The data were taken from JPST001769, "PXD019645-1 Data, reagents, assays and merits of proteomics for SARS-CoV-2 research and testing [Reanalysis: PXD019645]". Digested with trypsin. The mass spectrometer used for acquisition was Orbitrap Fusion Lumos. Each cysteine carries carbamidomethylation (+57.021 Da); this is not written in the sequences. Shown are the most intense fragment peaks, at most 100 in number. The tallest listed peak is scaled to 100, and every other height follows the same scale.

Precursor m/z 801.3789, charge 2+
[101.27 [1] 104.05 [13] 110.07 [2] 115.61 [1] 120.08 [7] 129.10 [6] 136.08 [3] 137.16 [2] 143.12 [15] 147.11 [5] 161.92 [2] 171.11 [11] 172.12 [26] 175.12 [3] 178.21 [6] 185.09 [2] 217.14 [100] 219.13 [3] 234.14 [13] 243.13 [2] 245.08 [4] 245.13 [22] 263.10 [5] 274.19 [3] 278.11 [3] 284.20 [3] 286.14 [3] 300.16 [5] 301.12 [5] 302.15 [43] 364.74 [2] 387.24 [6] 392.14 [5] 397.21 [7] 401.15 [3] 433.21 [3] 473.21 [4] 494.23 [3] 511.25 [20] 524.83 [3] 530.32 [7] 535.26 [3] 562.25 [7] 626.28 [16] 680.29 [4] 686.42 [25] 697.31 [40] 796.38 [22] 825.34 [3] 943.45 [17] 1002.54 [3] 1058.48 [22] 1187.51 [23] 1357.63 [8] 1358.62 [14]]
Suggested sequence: MIGLEDFVADNYSK (high, 99%)
Mods: none | Precursor error: -0.7 ppm | Matched intensity: 78% | Backbone bonds with an ion: 12 of 13 | Stretches of unproven order: M1-I2
Fragment assignments:
- y(1), 147.11
- y(2), 234.14
- y(3), 397.21
- y(4), 511.25
- y(5), 626.28
- y(6), 697.31
- y(7), 796.38
- y(8), 943.45
- y(9), 1058.48
- y(10), 1187.51
- y(12), 1357.63
- b(2), 245.13
- b(3), 302.15
- y(1)-H2O, 129.10
- y(4)-NH3, 494.23
- y(6)-NH3, 680.29
- a(2), 217.14
- int. IG-CO, 143.12
- int. IG, 171.11
- int. LE, 243.13
- int. ED, 245.08
- int. DF, 263.10
- int. NY, 278.11
- int. IGL, 284.20
- int. VAD, 286.14
- int. GLE, 300.16
- int. ADN, 301.12
- int. EDF, 392.14
- int. DFVA, 433.21
- imm(M), 104.05
- imm(F), 120.08
- imm(Y), 136.08